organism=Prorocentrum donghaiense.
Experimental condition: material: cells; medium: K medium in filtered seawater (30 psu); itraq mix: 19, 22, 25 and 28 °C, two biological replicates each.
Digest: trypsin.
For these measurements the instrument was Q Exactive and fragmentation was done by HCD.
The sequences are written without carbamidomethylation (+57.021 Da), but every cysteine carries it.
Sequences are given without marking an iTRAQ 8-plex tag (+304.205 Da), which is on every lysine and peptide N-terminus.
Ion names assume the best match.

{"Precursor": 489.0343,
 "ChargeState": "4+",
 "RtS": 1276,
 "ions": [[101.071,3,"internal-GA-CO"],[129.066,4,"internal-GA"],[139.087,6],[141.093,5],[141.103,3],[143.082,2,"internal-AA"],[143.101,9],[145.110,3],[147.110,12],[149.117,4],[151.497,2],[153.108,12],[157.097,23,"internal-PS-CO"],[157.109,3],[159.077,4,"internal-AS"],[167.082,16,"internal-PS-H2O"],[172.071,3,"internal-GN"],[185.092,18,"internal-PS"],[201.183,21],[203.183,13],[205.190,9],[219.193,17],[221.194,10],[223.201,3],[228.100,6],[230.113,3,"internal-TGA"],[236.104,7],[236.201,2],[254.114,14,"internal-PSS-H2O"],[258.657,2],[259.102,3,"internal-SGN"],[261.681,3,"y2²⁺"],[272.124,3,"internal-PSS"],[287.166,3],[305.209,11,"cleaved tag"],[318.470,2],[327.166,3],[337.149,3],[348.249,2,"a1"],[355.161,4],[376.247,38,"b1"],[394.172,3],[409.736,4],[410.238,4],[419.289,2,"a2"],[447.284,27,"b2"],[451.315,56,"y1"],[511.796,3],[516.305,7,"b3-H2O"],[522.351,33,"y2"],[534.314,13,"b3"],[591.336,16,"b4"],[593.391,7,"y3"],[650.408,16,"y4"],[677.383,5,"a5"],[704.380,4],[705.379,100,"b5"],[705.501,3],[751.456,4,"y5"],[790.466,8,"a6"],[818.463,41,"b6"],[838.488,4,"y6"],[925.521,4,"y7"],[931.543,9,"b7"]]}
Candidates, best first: {"AASGNIIPSSTGAAK": 0.99}
Mods: only the fixed ones; Monoisotopic mass: 1952.1152 Da; Precursor mass error: -3.6 ppm; Intensity explained: 73%; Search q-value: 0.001; Stretches of unproven order: none